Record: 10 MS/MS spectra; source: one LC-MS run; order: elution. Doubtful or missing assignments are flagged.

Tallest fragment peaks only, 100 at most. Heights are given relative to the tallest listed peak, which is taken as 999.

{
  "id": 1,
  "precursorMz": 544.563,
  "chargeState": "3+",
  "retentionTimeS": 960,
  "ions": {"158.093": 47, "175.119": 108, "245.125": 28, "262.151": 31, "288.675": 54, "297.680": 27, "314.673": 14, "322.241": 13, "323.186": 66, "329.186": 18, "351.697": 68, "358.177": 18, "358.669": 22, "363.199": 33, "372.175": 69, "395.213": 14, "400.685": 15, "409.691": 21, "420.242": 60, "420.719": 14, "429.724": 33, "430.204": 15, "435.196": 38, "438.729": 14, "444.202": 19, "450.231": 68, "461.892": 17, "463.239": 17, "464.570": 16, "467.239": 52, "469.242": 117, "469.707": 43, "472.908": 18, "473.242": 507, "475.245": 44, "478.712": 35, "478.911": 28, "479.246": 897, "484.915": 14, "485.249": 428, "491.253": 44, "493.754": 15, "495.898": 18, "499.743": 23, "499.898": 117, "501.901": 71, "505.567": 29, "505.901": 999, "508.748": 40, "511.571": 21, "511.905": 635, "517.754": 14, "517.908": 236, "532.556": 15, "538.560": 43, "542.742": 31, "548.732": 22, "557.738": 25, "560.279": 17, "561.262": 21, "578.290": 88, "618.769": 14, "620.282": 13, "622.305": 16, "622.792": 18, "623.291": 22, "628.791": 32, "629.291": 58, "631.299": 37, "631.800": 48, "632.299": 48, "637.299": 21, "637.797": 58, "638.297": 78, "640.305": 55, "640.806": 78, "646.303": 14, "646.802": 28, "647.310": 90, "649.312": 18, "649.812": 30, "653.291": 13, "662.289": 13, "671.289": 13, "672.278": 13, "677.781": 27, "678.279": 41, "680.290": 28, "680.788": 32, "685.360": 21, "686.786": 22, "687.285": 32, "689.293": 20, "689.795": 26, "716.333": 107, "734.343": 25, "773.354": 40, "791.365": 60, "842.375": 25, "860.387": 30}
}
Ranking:
1. [TMTpro]-DRS[Phospho]GSS[Phospho]QSTSR 0.95
Elemental formula: C50[13C]7H101N19[15N]2O30P2
Calculated monoisotopic mass: 1630.6674 Da
Matched intensity: 25%
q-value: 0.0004
Protein: Serine/arginine repetitive matrix protein 2 (SRRM2, Q9UQ35)
Protein positions: 1789-1799
Assignments: 158.093 -> y1-NH3, 175.119 -> y1, 245.125 -> y2-NH3, 262.151 -> y2, 288.675 -> b2²⁺, 323.186 -> b3-H3PO4²⁺, 351.697 -> b4-H3PO4²⁺, 363.199 -> y3, 372.175 -> b3²⁺, 395.213 -> b5-H3PO4²⁺, 400.685 -> b4²⁺, 420.242 -> b1, 435.196 -> b5-H2O²⁺, 444.202 -> b5²⁺, 450.231 -> y4, 478.712 -> b6-H3PO4²⁺, 511.905 -> p-H3PO4³⁺, 538.560 -> p-H2O³⁺, 542.742 -> b7-H3PO4²⁺, 557.738 -> y10-H3PO4²⁺, 560.279 -> y5-H2O, 561.262 -> y5-NH3, 578.290 -> y5, 647.310 -> y6-H3PO4, 734.343 -> y7-H3PO4, 791.365 -> y8-H3PO4

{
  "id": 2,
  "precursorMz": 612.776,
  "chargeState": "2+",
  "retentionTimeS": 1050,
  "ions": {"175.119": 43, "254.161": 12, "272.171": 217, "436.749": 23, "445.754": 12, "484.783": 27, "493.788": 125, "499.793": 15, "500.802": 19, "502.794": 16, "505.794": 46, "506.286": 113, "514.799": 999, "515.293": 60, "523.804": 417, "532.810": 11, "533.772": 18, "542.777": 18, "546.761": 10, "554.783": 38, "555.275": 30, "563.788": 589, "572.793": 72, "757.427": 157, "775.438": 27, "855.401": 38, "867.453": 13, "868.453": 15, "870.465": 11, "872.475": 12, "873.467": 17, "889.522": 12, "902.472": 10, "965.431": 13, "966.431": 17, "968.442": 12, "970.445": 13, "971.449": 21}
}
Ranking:
1. [TMTpro]-S[Phospho]RSAS[Phospho]PR 0.70
2. [TMTpro]-SRS[Phospho]AS[Phospho]PR 0.15
The fragments leave the site open.
Protein: Serine/arginine-rich splicing factor 7 (SRSF7, Q16629)
Protein positions: 155-161
Assignments under the best match: 175.119 -> y1, 254.161 -> y2-H2O, 272.171 -> y2, 563.788 -> p-H3PO4²⁺, 855.401 -> b5-H3PO4

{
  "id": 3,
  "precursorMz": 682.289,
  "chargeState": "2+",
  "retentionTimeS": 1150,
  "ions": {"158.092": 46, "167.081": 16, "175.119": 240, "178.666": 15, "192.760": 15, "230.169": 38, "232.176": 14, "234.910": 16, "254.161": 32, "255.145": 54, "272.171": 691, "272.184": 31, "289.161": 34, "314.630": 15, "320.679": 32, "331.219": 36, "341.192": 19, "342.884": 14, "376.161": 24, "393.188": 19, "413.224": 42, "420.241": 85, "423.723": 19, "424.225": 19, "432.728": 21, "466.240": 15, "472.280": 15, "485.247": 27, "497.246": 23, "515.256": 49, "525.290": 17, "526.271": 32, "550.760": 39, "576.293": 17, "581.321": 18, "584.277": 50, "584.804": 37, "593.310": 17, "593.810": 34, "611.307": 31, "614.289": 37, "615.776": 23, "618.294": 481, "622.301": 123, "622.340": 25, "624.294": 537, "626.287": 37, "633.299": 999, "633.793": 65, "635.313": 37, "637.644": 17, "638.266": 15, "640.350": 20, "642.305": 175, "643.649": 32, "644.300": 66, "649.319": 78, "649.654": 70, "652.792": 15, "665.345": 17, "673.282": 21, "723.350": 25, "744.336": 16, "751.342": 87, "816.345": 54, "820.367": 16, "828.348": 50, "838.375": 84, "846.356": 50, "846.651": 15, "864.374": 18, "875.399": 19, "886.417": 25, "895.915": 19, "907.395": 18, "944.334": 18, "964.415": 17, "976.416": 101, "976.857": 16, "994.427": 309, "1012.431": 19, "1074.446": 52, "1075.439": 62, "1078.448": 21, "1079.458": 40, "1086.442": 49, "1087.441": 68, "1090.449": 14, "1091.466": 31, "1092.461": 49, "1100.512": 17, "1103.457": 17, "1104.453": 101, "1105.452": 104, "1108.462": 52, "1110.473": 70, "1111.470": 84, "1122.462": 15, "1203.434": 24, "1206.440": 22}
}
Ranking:
1. [TMTpro]-DSDESSS[Phospho]PR 0.95
Elemental formula: C44[13C]7H84N13[15N]2O26P
Calculated monoisotopic mass: 1362.5625 Da
Matched intensity: 45%
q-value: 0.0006
Protein: High affinity cAMP-specific and IBMX-insensitive 3',5'-cyclic phosphodiesterase 8B (PDE8B, O95263)
Protein positions: 19-27
Assignments: 158.092 -> y1-NH3, 175.119 -> y1, 254.161 -> y2-H2O, 255.145 -> y2-NH3, 272.171 -> y2, 341.192 -> y3-H3PO4, 420.241 -> b1, 515.256 -> y5-H3PO4, 622.301 -> b3, 633.299 -> p-H3PO4²⁺, 644.300 -> y6-H3PO4, 673.282 -> p-H2O²⁺, 723.350 -> a4, 751.342 -> b4, 820.367 -> b5-H2O, 838.375 -> b5, 846.356 -> y8-H3PO4, 907.395 -> b6-H2O, 944.334 -> y8, 994.427 -> b7-H3PO4

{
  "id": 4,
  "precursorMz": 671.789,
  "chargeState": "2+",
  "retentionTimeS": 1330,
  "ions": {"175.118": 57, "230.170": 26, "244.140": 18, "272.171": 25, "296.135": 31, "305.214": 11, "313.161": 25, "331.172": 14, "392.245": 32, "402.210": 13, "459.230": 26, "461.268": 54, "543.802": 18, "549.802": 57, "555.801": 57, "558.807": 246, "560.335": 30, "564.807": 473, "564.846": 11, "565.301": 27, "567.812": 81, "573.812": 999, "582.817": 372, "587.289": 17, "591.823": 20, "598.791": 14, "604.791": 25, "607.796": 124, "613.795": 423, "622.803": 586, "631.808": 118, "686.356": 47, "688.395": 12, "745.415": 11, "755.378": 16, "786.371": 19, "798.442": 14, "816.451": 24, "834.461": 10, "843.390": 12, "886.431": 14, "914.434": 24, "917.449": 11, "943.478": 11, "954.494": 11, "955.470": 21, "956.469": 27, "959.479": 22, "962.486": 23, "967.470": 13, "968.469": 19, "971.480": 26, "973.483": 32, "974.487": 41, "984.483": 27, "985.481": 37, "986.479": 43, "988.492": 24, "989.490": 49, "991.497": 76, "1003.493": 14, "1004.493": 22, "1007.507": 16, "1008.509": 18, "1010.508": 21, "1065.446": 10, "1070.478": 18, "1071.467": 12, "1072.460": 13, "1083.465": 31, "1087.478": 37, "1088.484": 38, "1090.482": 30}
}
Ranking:
1. [TMTpro]-SS[Phospho]VQGASS[Phospho]R 0.80
2. [TMTpro]-SS[Phospho]VQGAS[Phospho]SR 0.15
The fragments leave the site open.
Protein: BAG family molecular chaperone regulator 3 (BAG3, O95817)
Protein positions: 268-276
Assignments under the best match: 175.118 -> y1, 244.140 -> y2-H3PO4, 305.214 -> tag ion, 331.172 -> y3-H3PO4, 392.245 -> b1, 402.210 -> y4-H3PO4, 459.230 -> y5-H3PO4, 461.268 -> b2-H3PO4, 560.335 -> b3-H3PO4, 587.289 -> y6-H3PO4, 622.803 -> p-H3PO4²⁺, 686.356 -> y7-H3PO4, 688.395 -> b4-H3PO4, 745.415 -> b5-H3PO4, 786.371 -> b4, 816.451 -> b6-H3PO4, 843.390 -> b5, 886.431 -> a6, 914.434 -> b6, 1070.478 -> b8-H3PO4

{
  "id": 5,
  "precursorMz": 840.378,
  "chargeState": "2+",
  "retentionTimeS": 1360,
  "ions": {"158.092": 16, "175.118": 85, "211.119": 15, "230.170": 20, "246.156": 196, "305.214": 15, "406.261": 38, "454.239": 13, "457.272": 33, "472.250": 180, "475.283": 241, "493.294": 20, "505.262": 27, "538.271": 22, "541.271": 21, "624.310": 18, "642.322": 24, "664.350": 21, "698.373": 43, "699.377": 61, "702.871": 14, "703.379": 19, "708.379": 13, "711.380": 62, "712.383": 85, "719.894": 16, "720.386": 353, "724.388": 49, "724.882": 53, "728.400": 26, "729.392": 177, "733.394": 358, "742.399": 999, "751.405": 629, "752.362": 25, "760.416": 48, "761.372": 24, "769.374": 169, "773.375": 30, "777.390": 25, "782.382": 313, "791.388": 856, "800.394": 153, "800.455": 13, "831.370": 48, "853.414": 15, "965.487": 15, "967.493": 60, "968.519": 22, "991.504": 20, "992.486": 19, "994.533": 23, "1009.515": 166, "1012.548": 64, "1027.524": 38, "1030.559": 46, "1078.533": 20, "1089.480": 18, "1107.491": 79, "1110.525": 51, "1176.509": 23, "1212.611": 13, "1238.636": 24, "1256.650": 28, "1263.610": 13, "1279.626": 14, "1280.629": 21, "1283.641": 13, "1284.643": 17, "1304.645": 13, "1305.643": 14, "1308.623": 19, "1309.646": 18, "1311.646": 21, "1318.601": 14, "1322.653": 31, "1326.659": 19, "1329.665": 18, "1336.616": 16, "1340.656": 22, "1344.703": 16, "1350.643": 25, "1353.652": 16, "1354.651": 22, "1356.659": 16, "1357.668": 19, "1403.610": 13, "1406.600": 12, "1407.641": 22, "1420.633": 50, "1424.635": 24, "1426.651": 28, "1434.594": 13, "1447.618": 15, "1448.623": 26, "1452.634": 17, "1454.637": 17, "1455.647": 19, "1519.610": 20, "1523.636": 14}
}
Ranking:
1. [TMTpro]-TS[Phospho]PGGRTS[Phospho]PEAR 0.95
Elemental formula: C56[13C]7H109N19[15N]2O28P2
Calculated monoisotopic mass: 1678.7402 Da
Matched intensity: 30%
Protein: Protein bicaudal D homolog 2 (BICD2, Q8TD16)
Protein positions: 567-578
Assignments: 158.092 -> y1-NH3, 175.118 -> y1, 246.156 -> y2, 305.214 -> tag ion, 406.261 -> b1, 454.239 -> y4-H2O, 472.250 -> y4, 475.283 -> b2-H3PO4, 505.262 -> y10-H3PO4²⁺, 541.271 -> y5-H3PO4, 642.322 -> a3, 791.388 -> p-H3PO4²⁺, 831.370 -> p-H2O²⁺, 1009.515 -> y10-H3PO4, 1089.480 -> y10-H2O, 1107.491 -> y10, 1110.525 -> b8-H3PO4, 1176.509 -> y11-H3PO4, 1336.616 -> b10-H3PO4, 1406.600 -> a10, 1434.594 -> b10

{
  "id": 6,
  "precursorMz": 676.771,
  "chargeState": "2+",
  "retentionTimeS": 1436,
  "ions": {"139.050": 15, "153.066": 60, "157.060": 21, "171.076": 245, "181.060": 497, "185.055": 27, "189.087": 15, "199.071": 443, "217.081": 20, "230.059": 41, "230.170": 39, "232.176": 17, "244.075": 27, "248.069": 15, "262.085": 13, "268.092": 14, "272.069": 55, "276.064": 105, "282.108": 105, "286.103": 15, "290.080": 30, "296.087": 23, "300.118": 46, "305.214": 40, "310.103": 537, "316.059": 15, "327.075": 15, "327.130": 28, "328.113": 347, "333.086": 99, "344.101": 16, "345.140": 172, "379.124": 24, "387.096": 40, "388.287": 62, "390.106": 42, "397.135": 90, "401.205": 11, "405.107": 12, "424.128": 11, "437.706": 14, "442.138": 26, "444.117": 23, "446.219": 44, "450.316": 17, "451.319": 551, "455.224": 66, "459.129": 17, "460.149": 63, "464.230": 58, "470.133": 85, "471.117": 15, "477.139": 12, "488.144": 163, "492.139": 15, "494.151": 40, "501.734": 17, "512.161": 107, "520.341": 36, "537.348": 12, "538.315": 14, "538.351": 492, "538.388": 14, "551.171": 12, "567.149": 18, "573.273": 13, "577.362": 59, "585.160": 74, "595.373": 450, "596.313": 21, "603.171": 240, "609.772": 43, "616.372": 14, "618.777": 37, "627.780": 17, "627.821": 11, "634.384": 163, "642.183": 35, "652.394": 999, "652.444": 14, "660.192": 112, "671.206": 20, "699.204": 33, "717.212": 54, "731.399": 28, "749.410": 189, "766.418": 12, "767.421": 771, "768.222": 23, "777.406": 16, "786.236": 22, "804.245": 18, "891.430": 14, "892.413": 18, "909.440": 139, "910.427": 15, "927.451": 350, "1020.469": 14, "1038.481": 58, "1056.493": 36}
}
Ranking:
1. [Acetyl]-SS[Phospho]EC[Carbamidomethyl]DGGSK[TMTpro] 0.60
2. [Acetyl]-S[Phospho]SEC[Carbamidomethyl]DGGSK[TMTpro] 0.40
The fragments leave the site open.
Protein: Sorbin and SH3 domain-containing protein 1 (SORBS1, Q9BX66)
Protein positions: 2-10
Assignments under the best match: 199.071 -> b2-H3PO4, 248.069 -> int C[Carbamidomethyl]D-CO, 262.085 -> int EC[Carbamidomethyl]-CO, 272.069 -> int EC[Carbamidomethyl]-H2O, 276.064 -> int C[Carbamidomethyl]D, 290.080 -> int EC[Carbamidomethyl], 305.214 -> tag ion, 328.113 -> b3-H3PO4, 333.086 -> int C[Carbamidomethyl]DG, 387.096 -> int EC[Carbamidomethyl]D-H2O, 390.106 -> int C[Carbamidomethyl]DGG, 405.107 -> int EC[Carbamidomethyl]D, 451.319 -> y1, 455.224 -> y6-H2O²⁺, 464.230 -> y6²⁺, 488.144 -> b4-H3PO4, 520.341 -> y2-H2O, 538.351 -> y2, 577.362 -> y3-H2O, 595.373 -> y3, 603.171 -> b5-H3PO4, 627.780 -> p-H3PO4²⁺, 634.384 -> y4-H2O, 652.394 -> y4, 660.192 -> b6-H3PO4, 717.212 -> b7-H3PO4, 749.410 -> y5-H2O, 767.421 -> y5, 804.245 -> b8-H3PO4, 909.440 -> y6-H2O, 910.427 -> y6-NH3, 927.451 -> y6, 1038.481 -> y7-H2O, 1056.493 -> y7

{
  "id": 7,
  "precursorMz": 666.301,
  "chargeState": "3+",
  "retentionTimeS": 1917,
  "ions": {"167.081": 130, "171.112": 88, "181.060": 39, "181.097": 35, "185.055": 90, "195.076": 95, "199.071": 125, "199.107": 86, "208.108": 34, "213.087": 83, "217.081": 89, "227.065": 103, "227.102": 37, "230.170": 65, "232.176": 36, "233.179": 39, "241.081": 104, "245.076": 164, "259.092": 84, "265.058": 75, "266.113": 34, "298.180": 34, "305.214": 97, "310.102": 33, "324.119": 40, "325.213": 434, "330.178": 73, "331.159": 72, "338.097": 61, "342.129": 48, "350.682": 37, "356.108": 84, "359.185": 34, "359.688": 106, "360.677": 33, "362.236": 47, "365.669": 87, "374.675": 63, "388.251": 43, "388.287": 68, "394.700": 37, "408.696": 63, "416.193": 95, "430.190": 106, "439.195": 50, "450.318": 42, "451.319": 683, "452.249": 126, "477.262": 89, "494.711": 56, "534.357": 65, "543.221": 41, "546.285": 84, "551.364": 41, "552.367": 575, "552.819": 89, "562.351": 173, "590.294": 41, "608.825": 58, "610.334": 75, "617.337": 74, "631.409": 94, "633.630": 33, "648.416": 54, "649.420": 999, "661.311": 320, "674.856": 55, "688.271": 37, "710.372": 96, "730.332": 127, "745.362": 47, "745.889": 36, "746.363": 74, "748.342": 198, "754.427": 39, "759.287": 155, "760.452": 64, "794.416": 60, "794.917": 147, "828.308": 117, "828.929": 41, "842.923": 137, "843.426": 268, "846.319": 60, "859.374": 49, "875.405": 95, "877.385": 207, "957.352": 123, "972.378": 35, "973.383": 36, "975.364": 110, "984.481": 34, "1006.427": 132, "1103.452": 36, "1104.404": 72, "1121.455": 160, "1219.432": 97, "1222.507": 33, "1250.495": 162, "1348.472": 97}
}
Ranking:
1. [TMTpro]-GDS[Phospho]DSEEDEPTK[TMTpro] 0.99
Elemental formula: C66[13C]14H128N15[15N]4O37P
Calculated monoisotopic mass: 1995.8807 Da
Matched intensity: 59%
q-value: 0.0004
Protein: Proline-rich protein PRCC (PRCC, Q92733)
Protein positions: 155-166
Assignments: 171.112 -> int PT-CO, 181.097 -> int PT-H2O, 199.071 -> int SE-H2O, 199.107 -> int PT, 217.081 -> int SE, 227.065 -> int ED-H2O, 227.102 -> int EP, 241.081 -> int EE-H2O, 245.076 -> int ED, 259.092 -> int EE, 305.214 -> tag ion, 324.119 -> int DEP-H2O, 325.213 -> y3²⁺, 342.129 -> int DEP, 362.236 -> b1, 451.319 -> y1, 477.262 -> b2, 534.357 -> y2-H2O, 546.285 -> b3-H3PO4, 552.367 -> y2, 631.409 -> y3-H2O, 649.420 -> y3, 661.311 -> b4-H3PO4, 748.342 -> b5-H3PO4, 759.287 -> b4, 760.452 -> y4-H2O, 828.308 -> b5-H2O, 846.319 -> b5, 877.385 -> b6-H3PO4, 957.352 -> b6-H2O, 975.364 -> b6, 1006.427 -> b7-H3PO4, 1104.404 -> b7, 1121.455 -> b8-H3PO4, 1219.432 -> b8, 1250.495 -> b9-H3PO4, 1348.472 -> b9

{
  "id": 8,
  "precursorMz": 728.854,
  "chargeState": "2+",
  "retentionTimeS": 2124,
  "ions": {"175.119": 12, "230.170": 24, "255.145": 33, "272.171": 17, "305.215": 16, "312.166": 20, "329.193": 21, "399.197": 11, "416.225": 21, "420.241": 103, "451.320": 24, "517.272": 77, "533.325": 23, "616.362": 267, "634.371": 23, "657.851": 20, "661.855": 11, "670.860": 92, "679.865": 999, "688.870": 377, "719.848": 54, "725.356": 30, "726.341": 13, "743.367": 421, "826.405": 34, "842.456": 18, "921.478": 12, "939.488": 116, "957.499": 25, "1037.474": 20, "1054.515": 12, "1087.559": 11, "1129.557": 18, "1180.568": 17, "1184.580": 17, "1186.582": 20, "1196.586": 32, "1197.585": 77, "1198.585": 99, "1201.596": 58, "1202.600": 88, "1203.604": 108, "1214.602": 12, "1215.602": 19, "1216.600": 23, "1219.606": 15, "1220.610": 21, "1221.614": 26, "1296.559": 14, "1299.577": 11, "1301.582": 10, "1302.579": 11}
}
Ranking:
1. [TMTpro]-DLT[Phospho]PETSGPR 0.99
Elemental formula: C52[13C]7H99N14[15N]2O24P
Calculated monoisotopic mass: 1455.6931 Da
Matched intensity: 64%
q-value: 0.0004
Protein: Zinc finger protein 423 (ZNF423, Q2M1K9)
Protein positions: 1145-1154
Assignments: 175.119 -> y1, 255.145 -> y2-NH3, 272.171 -> y2, 305.215 -> tag ion, 312.166 -> y3-NH3, 329.193 -> y3, 399.197 -> y4-NH3, 416.225 -> y4, 420.241 -> b1, 517.272 -> y5, 533.325 -> b2, 616.362 -> b3-H3PO4, 679.865 -> p-H3PO4²⁺, 719.848 -> p-H2O²⁺, 725.356 -> y7-H2O, 726.341 -> y7-NH3, 743.367 -> y7, 826.405 -> y8-H3PO4, 842.456 -> b5-H3PO4, 939.488 -> y9-H3PO4, 1037.474 -> y9, 1087.559 -> b8-H3PO4

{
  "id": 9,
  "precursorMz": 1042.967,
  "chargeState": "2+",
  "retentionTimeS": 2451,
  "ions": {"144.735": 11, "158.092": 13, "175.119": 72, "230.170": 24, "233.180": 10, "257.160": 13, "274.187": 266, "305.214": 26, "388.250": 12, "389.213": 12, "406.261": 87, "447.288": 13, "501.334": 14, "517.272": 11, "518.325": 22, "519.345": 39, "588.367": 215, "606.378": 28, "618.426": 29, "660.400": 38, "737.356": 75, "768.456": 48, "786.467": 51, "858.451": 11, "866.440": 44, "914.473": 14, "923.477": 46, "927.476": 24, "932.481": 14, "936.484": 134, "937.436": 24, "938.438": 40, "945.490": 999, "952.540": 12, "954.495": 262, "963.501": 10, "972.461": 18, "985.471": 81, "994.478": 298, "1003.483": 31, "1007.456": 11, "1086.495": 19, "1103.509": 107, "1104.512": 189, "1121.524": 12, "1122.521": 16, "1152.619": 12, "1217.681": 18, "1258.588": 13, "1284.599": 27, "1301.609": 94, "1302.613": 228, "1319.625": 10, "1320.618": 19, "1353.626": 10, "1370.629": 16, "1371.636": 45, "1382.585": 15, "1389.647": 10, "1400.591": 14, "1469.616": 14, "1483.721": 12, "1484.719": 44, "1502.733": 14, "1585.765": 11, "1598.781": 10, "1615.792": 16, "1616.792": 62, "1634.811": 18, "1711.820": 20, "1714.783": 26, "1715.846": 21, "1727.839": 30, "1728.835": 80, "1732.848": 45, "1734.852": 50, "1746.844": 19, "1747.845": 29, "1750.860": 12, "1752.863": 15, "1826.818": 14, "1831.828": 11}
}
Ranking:
1. [TMTpro]-TLS[Phospho]PT[Phospho]PSAEGYQDVR 0.70
2. [TMTpro]-TLS[Phospho]PTPS[Phospho]AEGYQDVR 0.25
The fragments leave the site open.
Protein: Actin-binding LIM protein 1 (ABLIM1, O14639)
Protein positions: 429-443
Assignments under the best match: 158.092 -> y1-NH3, 175.119 -> y1, 257.160 -> y2-NH3, 274.187 -> y2, 305.214 -> tag ion, 389.213 -> y3, 406.261 -> b1, 501.334 -> b2-H2O, 517.272 -> y4, 519.345 -> b2, 588.367 -> b3-H3PO4, 737.356 -> y6, 866.440 -> b5-H3PO4, 937.436 -> y8, 1103.509 -> y10-H2O, 1121.524 -> y10, 1122.521 -> y10+i, 1301.609 -> y12-H3PO4

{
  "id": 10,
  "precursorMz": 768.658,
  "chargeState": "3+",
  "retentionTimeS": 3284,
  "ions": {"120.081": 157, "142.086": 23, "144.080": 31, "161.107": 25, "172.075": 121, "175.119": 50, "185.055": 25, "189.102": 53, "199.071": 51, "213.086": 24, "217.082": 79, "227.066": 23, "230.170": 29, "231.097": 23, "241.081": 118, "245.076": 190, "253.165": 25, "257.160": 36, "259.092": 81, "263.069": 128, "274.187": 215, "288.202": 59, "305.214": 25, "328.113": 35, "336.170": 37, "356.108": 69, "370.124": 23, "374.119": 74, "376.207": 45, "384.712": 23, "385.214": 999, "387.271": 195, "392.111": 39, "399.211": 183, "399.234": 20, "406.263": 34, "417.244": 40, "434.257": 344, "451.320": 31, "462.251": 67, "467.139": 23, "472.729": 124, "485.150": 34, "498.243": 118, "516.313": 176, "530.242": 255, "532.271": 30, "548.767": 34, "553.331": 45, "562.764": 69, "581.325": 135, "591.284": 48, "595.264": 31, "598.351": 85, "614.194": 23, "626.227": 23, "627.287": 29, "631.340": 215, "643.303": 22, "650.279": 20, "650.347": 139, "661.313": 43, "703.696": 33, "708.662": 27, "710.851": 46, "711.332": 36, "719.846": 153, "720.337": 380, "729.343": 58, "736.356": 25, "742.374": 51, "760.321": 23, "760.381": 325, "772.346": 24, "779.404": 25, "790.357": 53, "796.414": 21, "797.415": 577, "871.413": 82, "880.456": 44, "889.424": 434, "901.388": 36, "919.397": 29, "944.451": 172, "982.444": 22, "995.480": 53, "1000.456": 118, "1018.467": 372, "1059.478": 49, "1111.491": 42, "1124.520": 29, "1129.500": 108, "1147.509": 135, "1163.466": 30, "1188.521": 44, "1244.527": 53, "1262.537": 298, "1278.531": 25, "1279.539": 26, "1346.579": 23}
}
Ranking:
1. [TMTpro]-EFS[Phospho]FM[Oxidation]DEEEEDEIRV 0.99
Elemental formula: C89[13C]7H144N19[15N]2O40PS
Calculated monoisotopic mass: 2302.9513 Da
Matched intensity: 56%
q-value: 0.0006
Protein: Cdc42 effector protein 4 (CDC42EP4, Q9H3Q1)
Protein positions: 342-356
Assignments: 120.081 -> immonium F, 217.082 -> int DE-CO, 227.066 -> int DE-H2O, 231.097 -> int EE-CO, 241.081 -> int EE-H2O, 245.076 -> int DE, 257.160 -> y2-NH3, 259.092 -> int EE, 263.069 -> int M[Oxidation]D, 274.187 -> y2, 305.214 -> tag ion, 356.108 -> int DEE-H2O, 374.119 -> int DEE, 387.271 -> y3, 392.111 -> int M[Oxidation]DE, 399.234 -> int EIR, 406.263 -> a1, 434.257 -> b1, 516.313 -> y4, 553.331 -> a2, 581.325 -> b2, 631.340 -> y5, 650.347 -> b3-H3PO4, 742.374 -> y6-H2O, 760.381 -> y6, 797.415 -> b4-H3PO4, 871.413 -> y7-H2O, 889.424 -> y7, 944.451 -> b5-H3PO4, 1000.456 -> y8-H2O, 1018.467 -> y8, 1059.478 -> b6-H3PO4, 1129.500 -> y9-H2O, 1147.509 -> y9, 1188.521 -> b7-H3PO4, 1244.527 -> y10-H2O, 1262.537 -> y10

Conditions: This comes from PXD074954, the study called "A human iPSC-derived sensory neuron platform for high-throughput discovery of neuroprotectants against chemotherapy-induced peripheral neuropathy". In terms of species, the sample is from Homo sapiens. Recorded for this sample: run type: fraction series; extract: Fe-NTA phosphopeptide enrichment; fraction: 17. Digestion: trypsin. Setup: Orbitrap Ascend, HCD.